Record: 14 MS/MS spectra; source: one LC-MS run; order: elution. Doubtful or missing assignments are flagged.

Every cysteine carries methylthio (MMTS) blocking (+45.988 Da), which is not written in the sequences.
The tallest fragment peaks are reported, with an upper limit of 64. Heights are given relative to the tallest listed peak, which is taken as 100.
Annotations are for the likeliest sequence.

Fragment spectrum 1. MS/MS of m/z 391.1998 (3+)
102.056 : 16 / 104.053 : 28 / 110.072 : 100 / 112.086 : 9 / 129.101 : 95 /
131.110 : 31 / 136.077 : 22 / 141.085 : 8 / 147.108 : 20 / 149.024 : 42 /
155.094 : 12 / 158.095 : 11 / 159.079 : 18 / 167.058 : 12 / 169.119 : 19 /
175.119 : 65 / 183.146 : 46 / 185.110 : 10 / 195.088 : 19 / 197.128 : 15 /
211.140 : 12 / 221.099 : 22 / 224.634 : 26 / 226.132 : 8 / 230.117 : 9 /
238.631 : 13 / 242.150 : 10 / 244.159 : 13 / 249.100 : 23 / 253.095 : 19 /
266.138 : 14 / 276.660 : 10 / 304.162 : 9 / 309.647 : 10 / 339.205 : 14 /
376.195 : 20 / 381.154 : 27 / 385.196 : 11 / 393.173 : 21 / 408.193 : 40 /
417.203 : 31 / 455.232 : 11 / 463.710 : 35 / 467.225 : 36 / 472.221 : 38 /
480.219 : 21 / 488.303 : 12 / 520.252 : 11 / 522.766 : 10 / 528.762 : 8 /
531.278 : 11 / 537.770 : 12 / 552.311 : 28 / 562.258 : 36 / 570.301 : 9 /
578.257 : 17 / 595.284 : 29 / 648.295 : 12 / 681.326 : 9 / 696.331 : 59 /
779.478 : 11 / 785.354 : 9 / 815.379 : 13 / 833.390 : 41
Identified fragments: -
Sequences that fit: no peptide assigned

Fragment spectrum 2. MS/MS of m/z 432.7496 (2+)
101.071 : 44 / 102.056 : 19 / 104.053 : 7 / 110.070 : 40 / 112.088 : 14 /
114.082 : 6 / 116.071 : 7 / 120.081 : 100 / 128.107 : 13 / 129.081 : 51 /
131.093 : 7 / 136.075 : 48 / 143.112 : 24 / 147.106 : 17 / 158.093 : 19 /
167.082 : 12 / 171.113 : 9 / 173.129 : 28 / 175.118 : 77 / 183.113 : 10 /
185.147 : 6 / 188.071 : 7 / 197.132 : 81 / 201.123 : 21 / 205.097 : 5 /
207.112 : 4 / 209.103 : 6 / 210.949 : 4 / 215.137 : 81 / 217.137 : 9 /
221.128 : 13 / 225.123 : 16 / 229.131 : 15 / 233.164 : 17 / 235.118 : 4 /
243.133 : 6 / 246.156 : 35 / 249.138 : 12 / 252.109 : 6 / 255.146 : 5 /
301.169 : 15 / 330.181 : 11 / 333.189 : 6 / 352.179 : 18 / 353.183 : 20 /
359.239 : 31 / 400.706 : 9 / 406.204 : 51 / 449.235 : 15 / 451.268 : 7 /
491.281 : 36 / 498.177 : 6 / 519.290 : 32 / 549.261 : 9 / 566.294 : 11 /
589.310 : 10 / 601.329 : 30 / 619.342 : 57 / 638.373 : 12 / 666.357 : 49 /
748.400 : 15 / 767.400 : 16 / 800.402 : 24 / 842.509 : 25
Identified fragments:
mz,ion
120.08,imm. F
197.13,b2-H2O
215.14,b2
175.12,y1
619.34,b6
246.16,y2
359.24,y3
601.33,b6-H2O
158.09,y1-NH3
229.13,y2-NH3
112.09,imm. R-NH3
Sequences that fit:
#1 TLGFSLAR: 0.25

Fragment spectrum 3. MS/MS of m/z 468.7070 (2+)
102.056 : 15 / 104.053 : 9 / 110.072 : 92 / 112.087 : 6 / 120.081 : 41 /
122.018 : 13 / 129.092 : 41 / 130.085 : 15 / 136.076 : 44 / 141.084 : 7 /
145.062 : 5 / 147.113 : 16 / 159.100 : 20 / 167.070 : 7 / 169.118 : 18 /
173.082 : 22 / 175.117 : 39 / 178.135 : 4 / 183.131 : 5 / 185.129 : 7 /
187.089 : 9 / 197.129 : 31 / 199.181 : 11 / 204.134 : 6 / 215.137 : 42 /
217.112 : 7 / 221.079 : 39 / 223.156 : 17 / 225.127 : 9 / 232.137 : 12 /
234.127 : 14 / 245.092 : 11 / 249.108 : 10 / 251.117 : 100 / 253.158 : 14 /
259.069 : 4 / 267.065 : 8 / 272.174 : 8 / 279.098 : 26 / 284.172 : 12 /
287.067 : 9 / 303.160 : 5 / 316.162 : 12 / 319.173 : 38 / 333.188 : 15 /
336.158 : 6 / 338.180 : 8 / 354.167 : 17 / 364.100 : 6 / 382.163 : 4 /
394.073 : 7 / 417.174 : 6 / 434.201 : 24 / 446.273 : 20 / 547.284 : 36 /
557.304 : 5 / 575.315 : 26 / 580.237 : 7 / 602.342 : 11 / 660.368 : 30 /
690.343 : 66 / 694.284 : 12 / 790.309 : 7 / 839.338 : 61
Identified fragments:
mz,ion
110.07,imm. H
215.14,a2
120.08,imm. F
147.11,y1
130.09,y1-NH3
102.06,a1
284.17,y2
694.28,y5
580.24,y4
790.31,b6
Sequences that fit:
#1 EINFCHK: 0.30

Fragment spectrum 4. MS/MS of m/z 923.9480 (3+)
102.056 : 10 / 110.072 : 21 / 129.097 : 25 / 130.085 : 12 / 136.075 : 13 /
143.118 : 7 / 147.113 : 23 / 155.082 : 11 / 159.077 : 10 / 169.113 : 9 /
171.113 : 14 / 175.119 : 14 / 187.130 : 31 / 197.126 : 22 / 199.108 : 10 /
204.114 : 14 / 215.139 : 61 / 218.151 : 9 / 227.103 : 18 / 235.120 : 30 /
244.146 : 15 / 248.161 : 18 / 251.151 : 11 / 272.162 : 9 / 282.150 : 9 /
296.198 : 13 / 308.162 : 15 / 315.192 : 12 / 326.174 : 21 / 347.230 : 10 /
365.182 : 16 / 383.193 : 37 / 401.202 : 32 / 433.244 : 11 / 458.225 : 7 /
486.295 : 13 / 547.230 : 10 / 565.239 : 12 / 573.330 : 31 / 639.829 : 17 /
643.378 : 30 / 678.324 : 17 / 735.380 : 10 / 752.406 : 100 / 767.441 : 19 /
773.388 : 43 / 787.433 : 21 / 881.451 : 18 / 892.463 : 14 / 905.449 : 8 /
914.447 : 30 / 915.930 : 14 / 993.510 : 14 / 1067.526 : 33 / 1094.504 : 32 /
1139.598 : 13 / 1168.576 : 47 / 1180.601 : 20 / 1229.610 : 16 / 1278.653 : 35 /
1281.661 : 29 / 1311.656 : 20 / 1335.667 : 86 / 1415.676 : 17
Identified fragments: -
Sequences that fit: no reliable match

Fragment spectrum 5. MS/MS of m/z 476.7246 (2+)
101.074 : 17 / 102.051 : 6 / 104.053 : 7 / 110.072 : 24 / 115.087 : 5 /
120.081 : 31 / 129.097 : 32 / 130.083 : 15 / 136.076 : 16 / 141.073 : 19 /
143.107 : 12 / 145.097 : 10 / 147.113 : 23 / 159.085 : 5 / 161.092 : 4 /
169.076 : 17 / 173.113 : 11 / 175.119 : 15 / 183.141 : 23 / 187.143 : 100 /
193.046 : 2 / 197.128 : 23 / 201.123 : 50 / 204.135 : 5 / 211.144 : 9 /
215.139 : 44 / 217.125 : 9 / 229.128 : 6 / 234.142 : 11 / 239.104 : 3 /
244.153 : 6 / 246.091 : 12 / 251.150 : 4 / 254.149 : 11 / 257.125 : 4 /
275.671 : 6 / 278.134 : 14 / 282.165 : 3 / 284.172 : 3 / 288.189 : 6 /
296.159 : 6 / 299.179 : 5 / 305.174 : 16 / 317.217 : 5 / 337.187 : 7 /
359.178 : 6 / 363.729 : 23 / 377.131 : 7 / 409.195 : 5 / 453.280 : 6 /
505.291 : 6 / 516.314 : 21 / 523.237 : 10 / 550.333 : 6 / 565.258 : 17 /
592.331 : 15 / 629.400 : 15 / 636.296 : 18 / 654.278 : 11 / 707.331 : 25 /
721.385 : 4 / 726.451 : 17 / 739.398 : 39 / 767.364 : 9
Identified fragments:
mz,ion
147.11,y1
654.28,y5
523.24,y4
767.36,y6
104.05,imm. M
409.20,y3
Sequences that fit:
#1 ANLMNMMK: 0.85
Chemical formula: C38H69N11O11S3
Calculated monoisotopic mass: 951.4340 Da
Share of listed intensity explained: 7%

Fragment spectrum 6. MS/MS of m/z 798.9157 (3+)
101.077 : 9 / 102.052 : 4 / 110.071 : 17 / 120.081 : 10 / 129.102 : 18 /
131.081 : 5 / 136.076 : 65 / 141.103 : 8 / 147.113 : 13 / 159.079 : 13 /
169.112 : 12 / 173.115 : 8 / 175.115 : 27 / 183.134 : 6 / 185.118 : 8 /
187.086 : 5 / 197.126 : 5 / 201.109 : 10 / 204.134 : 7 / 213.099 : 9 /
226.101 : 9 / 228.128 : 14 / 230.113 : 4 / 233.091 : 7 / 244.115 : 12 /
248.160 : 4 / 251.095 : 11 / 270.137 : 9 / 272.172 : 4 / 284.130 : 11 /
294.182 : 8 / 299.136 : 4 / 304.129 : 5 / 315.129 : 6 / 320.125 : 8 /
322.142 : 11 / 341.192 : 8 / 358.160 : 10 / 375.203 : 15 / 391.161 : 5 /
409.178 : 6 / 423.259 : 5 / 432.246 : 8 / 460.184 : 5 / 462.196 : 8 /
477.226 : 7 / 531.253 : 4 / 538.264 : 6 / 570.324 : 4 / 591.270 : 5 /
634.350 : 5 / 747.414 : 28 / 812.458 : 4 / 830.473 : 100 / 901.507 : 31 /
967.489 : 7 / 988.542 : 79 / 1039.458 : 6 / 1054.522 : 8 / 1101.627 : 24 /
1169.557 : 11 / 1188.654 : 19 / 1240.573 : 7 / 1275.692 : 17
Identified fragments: -
Sequences that fit: none found
Some peaks fit a peptide that may have been co-isolated: SAYSSLSAPVSSVSVR (2+), giving b3 322.14, y6 634.35, y8 830.47, y9 901.51, y10 988.54, y11 1101.63, y12 1188.65, y13 1275.69

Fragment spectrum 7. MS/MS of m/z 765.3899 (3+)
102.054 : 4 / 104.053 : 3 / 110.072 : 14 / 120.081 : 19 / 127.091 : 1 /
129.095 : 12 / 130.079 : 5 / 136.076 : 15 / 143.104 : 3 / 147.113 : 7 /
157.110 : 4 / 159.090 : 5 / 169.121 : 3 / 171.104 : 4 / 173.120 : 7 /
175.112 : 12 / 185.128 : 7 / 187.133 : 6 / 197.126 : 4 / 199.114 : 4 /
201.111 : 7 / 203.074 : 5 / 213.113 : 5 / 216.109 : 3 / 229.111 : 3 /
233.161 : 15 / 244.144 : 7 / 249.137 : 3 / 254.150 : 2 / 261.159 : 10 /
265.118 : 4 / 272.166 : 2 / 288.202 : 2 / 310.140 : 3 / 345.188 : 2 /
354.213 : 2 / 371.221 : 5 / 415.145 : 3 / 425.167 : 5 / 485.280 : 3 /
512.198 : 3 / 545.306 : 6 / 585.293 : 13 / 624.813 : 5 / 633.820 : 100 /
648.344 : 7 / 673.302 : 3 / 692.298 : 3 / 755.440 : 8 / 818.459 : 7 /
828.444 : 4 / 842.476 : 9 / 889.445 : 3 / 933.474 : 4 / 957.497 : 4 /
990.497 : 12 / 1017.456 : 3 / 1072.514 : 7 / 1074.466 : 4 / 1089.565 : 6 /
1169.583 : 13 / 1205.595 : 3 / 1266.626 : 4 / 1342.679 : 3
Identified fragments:
mz,ion
120.08,imm. F
136.08,imm. Y
233.16,a2
110.07,imm. H
990.50,y9
261.16,b2
818.46,y7
648.34,y5
1089.57,y10
933.47,y8
157.11,y1-H2O
102.05,imm. E
1205.60,b11
485.28,y4
254.15,internal PGV
354.21,y3-NH3
Sequences that fit:
#1 FLAPEHQEPGVVGDGLYNPVR: 0.90
Chemical formula: C104H156N28O31
Calculated monoisotopic mass: 2293.1491 Da
Share of listed intensity explained: 28%
Another precursor seems to contribute: LFPPDDSPLPVSSR (2+), giving y5 545.31, y7 755.44, y8 842.48, y9 957.50, y11 1169.58, y12 1266.63

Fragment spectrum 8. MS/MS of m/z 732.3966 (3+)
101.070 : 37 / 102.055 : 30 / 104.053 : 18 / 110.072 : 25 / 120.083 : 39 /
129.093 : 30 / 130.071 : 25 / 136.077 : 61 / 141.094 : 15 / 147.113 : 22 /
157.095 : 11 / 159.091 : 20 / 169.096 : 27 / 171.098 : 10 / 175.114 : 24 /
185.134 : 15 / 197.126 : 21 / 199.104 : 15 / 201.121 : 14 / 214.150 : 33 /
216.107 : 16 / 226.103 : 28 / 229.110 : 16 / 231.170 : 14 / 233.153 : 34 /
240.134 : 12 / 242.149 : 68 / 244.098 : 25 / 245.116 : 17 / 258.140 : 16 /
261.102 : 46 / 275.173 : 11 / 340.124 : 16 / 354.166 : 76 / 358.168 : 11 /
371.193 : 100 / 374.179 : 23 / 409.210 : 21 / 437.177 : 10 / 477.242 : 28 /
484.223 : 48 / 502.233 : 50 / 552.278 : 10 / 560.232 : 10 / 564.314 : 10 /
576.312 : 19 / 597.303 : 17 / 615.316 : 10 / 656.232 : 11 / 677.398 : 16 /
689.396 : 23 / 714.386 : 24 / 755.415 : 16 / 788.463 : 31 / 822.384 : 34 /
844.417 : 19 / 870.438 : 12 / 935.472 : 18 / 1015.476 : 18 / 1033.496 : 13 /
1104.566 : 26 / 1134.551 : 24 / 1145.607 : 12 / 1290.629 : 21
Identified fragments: -
Sequences that fit: no reliable match

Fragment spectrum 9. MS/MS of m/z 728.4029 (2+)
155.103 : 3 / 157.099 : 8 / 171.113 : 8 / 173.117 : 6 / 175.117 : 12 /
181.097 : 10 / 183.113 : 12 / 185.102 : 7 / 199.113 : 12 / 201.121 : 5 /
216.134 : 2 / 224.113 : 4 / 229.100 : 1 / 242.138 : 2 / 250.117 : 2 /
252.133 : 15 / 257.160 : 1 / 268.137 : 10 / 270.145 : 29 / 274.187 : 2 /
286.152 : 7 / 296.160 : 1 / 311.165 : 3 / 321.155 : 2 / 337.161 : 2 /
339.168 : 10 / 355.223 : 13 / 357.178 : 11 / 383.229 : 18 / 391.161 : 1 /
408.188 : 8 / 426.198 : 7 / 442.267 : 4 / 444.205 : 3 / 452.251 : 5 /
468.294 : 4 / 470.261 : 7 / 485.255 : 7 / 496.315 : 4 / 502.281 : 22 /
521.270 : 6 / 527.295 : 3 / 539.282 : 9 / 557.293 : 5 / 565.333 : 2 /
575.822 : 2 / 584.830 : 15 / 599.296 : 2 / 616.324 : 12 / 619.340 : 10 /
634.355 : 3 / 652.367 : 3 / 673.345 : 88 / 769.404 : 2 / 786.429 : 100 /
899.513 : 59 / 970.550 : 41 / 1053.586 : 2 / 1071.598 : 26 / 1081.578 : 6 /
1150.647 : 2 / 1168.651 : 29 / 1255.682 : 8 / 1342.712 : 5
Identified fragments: -
Sequences that fit: unknown

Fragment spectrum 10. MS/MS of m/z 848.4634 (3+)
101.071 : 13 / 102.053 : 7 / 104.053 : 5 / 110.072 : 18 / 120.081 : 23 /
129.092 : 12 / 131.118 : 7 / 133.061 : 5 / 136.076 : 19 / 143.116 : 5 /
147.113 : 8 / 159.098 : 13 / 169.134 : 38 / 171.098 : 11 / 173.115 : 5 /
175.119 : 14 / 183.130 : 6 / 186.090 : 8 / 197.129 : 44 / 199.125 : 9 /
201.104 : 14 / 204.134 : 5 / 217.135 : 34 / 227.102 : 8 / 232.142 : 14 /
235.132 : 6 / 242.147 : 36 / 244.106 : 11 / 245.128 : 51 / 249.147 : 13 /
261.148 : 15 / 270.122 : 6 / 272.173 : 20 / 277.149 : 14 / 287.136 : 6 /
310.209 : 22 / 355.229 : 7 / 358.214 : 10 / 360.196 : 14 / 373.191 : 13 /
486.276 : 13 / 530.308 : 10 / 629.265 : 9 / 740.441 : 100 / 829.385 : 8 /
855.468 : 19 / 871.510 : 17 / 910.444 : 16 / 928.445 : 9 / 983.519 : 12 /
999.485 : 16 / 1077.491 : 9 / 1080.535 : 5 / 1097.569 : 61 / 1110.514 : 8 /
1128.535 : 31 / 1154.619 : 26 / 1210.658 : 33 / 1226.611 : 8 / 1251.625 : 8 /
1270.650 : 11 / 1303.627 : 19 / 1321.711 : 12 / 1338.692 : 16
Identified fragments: -
Sequences that fit: no peptide assigned
Some peaks fit a peptide that may have been co-isolated: LMIQINQDPLGIQGR (2+), giving y1 175.12, y2 232.14, b3 358.21, y3 360.20, b4 486.28, y5 530.31, y7 740.44, y8 855.47, y10 1097.57, y11 1210.66

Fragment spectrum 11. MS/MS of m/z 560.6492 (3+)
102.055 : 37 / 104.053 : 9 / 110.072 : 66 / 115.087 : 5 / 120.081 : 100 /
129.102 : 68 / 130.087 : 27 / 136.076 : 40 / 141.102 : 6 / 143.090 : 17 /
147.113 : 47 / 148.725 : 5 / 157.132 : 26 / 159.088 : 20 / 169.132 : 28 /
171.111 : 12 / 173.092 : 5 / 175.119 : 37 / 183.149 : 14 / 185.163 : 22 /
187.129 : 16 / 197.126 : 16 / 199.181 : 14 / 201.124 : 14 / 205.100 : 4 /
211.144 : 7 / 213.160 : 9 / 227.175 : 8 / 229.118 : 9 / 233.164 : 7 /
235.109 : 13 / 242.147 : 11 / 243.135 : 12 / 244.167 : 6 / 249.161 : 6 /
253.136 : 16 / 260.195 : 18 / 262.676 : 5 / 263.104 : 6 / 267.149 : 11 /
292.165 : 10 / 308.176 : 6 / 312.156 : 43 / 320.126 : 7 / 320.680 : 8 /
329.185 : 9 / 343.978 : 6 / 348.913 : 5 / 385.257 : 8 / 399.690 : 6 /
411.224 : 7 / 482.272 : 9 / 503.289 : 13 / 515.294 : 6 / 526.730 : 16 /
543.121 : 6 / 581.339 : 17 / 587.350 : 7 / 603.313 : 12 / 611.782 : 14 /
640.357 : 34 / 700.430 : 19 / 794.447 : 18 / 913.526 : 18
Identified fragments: -
Sequences that fit: not identified

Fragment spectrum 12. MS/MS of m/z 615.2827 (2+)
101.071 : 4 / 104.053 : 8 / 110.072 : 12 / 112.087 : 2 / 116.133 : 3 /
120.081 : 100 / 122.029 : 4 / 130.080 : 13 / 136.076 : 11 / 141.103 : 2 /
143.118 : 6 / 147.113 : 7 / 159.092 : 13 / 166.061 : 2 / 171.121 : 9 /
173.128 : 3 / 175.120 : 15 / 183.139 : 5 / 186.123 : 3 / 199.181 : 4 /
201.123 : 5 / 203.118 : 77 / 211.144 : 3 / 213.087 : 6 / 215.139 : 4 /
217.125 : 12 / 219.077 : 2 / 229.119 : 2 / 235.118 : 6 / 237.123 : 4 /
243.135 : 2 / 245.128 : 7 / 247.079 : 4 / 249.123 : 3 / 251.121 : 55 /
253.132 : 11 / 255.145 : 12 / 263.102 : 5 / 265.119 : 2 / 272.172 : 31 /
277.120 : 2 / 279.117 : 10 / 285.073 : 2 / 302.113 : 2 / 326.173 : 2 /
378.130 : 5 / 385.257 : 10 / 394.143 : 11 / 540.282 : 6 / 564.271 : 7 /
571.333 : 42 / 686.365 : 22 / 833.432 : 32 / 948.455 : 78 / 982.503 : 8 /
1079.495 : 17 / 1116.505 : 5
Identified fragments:
mz,ion
571.33,y4
272.17,y2
686.37,y5
175.12,y1
159.09,imm. W
255.15,y2-NH3
385.26,y3
101.07,imm. Q
112.09,imm. R-NH3
Sequences that fit:
#1 GNEQDDWIPR: 0.70

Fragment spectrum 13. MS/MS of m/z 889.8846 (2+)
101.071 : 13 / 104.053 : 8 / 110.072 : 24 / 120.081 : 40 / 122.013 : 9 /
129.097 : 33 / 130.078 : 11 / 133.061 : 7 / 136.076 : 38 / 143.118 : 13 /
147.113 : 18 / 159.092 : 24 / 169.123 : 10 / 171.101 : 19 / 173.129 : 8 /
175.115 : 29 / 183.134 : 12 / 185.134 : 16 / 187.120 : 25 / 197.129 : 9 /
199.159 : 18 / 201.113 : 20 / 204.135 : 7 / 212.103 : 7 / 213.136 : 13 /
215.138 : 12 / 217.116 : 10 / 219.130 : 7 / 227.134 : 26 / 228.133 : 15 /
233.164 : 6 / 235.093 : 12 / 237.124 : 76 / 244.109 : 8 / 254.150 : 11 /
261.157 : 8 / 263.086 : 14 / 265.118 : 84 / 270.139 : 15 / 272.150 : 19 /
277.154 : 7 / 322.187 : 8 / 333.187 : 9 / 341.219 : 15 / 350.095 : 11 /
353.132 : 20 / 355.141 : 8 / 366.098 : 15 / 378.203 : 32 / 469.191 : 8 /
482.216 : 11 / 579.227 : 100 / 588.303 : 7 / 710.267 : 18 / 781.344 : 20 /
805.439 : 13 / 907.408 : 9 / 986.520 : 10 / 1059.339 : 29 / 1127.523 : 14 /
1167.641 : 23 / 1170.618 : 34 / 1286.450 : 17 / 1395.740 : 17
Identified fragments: -
Sequences that fit: no peptide assigned

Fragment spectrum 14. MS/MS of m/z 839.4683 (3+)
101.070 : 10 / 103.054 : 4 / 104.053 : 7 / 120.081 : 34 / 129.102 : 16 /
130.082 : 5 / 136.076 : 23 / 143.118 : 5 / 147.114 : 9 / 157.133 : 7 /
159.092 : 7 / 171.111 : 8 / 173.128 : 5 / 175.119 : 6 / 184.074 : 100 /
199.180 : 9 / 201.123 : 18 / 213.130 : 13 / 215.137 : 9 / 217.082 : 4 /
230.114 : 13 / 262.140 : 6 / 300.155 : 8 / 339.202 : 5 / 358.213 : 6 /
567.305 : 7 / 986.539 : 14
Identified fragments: -
Sequences that fit: no confident match

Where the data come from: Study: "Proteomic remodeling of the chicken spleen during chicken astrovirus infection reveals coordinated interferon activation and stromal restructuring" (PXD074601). Material from Gallus gallus was analysed. Experimental condition: strain: specific-pathogen-free White Leghorn; material: spleen; time: 4 days post-infection. The digestion used trypsin. Tandem mass spectra were obtained on Q Exactive.